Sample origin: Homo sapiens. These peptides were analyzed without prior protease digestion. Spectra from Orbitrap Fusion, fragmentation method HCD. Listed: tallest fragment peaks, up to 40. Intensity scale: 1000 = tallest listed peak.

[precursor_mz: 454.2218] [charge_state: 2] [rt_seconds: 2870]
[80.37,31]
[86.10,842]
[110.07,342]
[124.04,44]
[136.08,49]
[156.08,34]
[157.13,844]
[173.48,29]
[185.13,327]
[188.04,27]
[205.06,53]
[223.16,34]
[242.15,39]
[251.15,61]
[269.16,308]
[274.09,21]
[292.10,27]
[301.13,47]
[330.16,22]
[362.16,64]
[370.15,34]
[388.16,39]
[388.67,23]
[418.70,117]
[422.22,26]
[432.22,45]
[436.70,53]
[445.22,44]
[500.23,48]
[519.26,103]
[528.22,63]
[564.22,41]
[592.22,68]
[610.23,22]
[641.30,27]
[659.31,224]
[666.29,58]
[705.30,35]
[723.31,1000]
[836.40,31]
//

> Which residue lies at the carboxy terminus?
Leucine or isoleucine, i.e. L/I.

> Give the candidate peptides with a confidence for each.
1) ALGM[Oxidation]SYHL (confident)

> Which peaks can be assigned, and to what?
86.10,Imm-L/I
110.07,Imm-H
136.08,Imm-Y
157.13,a2
185.13,b2
205.06,int(GM[Oxidation])
242.15,b3
251.15,y2-18
269.16,y2
274.09,int(GM[Oxidation]S-18)
292.10,int(GM[Oxidation]S)
301.13,int(YH)
330.16,y6-64^2
362.16,y6^2
370.15,int(SYH-18)
388.16,int(SYH)
388.67,b7^2
418.70,y7^2
422.22,precursor-64^2
432.22,y3
445.22,precursor-18^2
519.26,y4
659.31,y6-64
666.29,y5
705.30,y6-18
723.31,y6
836.40,y7

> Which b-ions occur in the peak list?
b2, b3 and b7.